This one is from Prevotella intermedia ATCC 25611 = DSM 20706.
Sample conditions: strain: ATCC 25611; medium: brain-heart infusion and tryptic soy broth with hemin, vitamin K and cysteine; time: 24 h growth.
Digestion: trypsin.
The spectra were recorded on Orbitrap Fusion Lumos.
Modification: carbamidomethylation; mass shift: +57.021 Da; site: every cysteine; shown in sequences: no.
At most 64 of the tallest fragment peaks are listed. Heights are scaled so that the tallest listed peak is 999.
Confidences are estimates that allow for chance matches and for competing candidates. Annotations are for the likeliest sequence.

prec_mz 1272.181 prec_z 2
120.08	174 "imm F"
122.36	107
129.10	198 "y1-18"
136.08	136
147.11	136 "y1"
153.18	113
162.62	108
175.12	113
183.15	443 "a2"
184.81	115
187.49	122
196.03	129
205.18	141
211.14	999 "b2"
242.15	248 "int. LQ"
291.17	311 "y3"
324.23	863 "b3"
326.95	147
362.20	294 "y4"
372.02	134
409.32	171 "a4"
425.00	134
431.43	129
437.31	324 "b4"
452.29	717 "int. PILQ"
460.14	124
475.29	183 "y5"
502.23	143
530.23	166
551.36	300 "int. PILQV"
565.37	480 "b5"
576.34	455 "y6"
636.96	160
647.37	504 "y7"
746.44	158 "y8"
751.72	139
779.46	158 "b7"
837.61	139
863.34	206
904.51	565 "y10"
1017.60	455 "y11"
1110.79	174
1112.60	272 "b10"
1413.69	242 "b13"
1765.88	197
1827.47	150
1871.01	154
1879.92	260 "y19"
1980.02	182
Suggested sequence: IPILQVDGFEADDIIGTVATLAGSK
Confidence: 0.99
Bond coverage: 17 of 24 | Protein match: DNA polymerase I (polA, A0AAJ3V8G6) | Protein positions: 100-124 | Stretches of unproven order: I1-P2, G8-E10, A11-D13, G16-T17, G23-S24